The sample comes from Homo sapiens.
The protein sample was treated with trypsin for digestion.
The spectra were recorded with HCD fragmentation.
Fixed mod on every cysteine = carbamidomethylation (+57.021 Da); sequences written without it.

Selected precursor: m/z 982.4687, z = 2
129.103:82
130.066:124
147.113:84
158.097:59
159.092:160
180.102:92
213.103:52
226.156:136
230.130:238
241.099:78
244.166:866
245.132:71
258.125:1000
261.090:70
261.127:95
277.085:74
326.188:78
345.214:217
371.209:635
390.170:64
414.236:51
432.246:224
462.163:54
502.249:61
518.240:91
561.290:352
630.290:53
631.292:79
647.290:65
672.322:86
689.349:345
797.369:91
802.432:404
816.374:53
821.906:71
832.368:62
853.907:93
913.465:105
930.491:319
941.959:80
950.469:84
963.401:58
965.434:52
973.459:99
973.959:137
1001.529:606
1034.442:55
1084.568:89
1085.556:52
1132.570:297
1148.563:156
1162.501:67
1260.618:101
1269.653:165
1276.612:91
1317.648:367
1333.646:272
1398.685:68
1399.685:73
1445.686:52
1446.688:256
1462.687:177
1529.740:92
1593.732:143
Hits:
1. WALM(ox)EGQMAQLQESTPK (55%)
2. WALMEGQM(ox)AQLQESTPK (45%)
These differ only in where the modification sits.
Protein match: Protein FAM234B (FAM234B, A2RU67)
Protein positions: 584-600
Organism: Homo sapiens
Labelled peaks (first sequence):
129.103:82 [y1-H2O]
130.066:124 [?]
147.113:84 [y1]
158.097:59 [?]
159.092:160 [imm W]
180.102:92 [?]
213.103:52 [?]
226.156:136 [y2-H2O]
230.130:238 [a2]
241.099:78 [?]
244.166:866 [y2]
245.132:71 [?]
258.125:1000 [b2]
261.090:70 [?]
261.127:95 [internal LM(ox)]
277.085:74 [internal M(ox)E]
326.188:78 [?]
345.214:217 [y3]
371.209:635 [b3]
390.170:64 [internal LM(ox)E]
414.236:51 [y4-H2O]
432.246:224 [y4]
462.163:54 [internal M(ox)EGQ]
502.249:61 [?]
518.240:91 [b4]
561.290:352 [y5]
630.290:53 [?]
631.292:79 [?]
647.290:65 [b5]
672.322:86 [y6-NH3]
689.349:345 [y6]
797.369:91 [y14²⁺]
802.432:404 [y7]
816.374:53 [?]
821.906:71 [y15-CH4SO²⁺]
832.368:62 [b7]
853.907:93 [y15²⁺]
913.465:105 [y8-NH3]
930.491:319 [y8]
941.959:80 [?]
950.469:84 [precursor-CH4SO²⁺]
963.401:58 [b8]
965.434:52 [?]
973.459:99 [precursor-H2O²⁺]
973.959:137 [precursor-NH3²⁺]
1001.529:606 [y9]
1034.442:55 [b9]
1084.568:89 [?]
1085.556:52 [?]
1132.570:297 [y10]
1148.563:156 [?]
1162.501:67 [b10]
1260.618:101 [y11]
1269.653:165 [?]
1276.612:91 [?]
1317.648:367 [y12]
1333.646:272 [?]
1398.685:68 [?]
1399.685:73 [?]
1445.686:52 [?]
1446.688:256 [y13]
1462.687:177 [?]
1529.740:92 [y14-CH4SO]
1593.732:143 [y14]